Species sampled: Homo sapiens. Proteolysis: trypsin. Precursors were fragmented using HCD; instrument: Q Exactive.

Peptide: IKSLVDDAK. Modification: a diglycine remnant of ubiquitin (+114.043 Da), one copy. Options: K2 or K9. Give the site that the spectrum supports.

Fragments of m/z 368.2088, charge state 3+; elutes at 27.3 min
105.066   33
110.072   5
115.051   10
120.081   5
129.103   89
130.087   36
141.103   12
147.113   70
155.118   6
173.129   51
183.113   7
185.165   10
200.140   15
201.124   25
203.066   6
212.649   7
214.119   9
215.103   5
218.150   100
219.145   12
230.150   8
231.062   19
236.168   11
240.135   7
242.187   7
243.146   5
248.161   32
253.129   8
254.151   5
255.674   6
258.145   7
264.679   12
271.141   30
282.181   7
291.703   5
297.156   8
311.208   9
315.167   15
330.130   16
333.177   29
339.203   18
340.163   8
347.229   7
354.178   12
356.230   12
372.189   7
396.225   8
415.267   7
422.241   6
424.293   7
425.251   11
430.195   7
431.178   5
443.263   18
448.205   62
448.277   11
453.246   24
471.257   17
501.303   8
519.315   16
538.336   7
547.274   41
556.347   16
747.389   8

The site is K2, that is, IK(gg)SLVDDAK. Localization to K2 is in line with y1 at 147.113, y2 at 218.150 and y4 at 448.205; localization to K9 is not.

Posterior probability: 99%
Fragment assignments:
mz,ion
129.103,y1-18
130.087,y1-17
147.113,y1
200.140,y2-18
201.124,y2-17
203.066,DD-28 internal
215.103,VD internal
218.150,y2
231.062,DD internal
315.167,y3-18
330.130,VDD internal
333.177,y3
339.203,b2-17
356.230,b2
415.267,a3
425.251,b3-18
430.195,y4-18
431.178,y4-17
443.263,b3
448.205,y4
538.336,b4-18
547.274,y5
556.347,b4
747.389,y7